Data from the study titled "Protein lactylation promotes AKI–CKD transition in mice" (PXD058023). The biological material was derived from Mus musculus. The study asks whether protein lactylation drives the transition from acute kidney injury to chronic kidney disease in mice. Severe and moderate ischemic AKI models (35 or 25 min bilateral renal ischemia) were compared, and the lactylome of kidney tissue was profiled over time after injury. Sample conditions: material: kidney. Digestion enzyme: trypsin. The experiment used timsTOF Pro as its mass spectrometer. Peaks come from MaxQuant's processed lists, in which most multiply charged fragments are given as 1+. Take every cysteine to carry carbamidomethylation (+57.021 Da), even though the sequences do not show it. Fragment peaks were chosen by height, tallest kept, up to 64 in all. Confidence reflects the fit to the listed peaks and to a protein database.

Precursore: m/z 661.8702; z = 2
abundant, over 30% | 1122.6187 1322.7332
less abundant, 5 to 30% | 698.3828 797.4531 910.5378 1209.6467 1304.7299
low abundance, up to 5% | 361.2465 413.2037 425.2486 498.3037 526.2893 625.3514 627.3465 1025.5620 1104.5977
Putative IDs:
1) LSPDIVAEHK[+86.0368]K, 90%
Modified residues: hydroxyisobutyrylation on K10
Chemical formula: C59H99N15O19
Mass error: +1.3 ppm
Intensity explained: 96%
Protein: NAD(P)H dehydrogenase [quinone] 1 (Nqo1, Q64669)
Residues: 81-91
Residues the ladder does not order: K10-K11
Fragment ions:
mz,ion
361.25,y2
413.20,b4
498.30,y3
526.29,b5
625.35,b6
627.35,y4
698.38,y5
797.45,y6
910.54,y7
1025.56,y8
1104.60,y9-H2O
1122.62,y9
1209.65,y10
1322.73,precursor